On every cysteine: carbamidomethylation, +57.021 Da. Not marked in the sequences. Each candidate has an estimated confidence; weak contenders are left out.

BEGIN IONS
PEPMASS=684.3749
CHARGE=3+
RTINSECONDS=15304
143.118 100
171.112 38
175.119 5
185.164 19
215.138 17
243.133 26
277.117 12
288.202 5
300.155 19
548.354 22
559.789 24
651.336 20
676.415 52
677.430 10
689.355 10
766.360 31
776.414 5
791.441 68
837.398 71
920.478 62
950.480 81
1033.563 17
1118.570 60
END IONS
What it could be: {"VLTDLAYLEIEDGAFILR": "good, 90%"}
Molecular formula: C95H151N21O29 | Theoretical neutral mass: 2050.0987 Da | Error: +2.1 ppm | Bond coverage: 8 of 17 | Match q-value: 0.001 | Protein match: 3-oxoadipate CoA-transferase (atoB, Q88I78) | Residues: 171-188 | Residues the ladder does not order: V1-Y7, L8-E9, G13-A14, F15-I16
Ion assignments:
- y1, 175.119
- a2, 185.164
- y2, 288.202
- internal-DLA, 300.155
- y4, 548.354
- y6, 676.415
- b7, 776.414
- y7, 791.441
- y8, 920.478
- y9, 1033.563

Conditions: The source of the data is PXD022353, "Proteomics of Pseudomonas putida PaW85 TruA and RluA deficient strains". The origin of the sample is Pseudomonas putida KT2440. Sample details: strain: PaW85 (KT2440 isogenic); material: whole cells; genotype: truA deletion; medium: M9 glucose + casamino acids; time: mid-log phase. Digested with trypsin. The peptides were measured on LTQ Orbitrap XL.